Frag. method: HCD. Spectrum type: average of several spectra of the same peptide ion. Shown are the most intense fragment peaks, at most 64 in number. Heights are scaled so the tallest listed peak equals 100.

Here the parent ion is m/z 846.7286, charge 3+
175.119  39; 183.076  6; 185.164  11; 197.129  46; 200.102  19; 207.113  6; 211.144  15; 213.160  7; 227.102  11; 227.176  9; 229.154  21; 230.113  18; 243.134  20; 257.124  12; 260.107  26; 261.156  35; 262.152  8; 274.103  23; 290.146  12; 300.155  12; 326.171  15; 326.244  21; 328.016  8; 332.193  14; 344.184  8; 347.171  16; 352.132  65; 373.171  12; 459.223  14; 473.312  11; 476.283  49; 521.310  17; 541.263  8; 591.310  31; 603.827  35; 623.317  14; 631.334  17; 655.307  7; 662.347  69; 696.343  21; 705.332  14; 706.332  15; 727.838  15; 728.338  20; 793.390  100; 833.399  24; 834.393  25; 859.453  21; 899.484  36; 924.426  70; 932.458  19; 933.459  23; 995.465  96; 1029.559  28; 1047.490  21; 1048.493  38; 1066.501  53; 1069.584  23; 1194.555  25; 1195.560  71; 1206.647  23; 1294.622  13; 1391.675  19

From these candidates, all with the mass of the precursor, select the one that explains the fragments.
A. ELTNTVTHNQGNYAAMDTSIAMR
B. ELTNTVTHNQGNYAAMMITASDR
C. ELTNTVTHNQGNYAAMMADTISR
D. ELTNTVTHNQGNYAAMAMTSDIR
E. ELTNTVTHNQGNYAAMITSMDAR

Choice C, ELTNTVTHNQGNYAAMMADTISR.

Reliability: 99%
Fragment ions:
y1 +R	175.12
y2 +S	262.15
y4 +TI	476.28
y5 +D	591.31
y6 +A	662.35
y7 +M	793.39
y8 +M	924.43
y9 +A	995.47
y10 +A	1066.50
b2 +EL	243.13
b3 +T	344.18
b11	1195.56
b12++ +N	655.31
y10-H2O	1048.49
b3-H2O	326.17
b5-H2O	541.26
b13-H2O++	727.84
b13-H2O++ isotope	728.34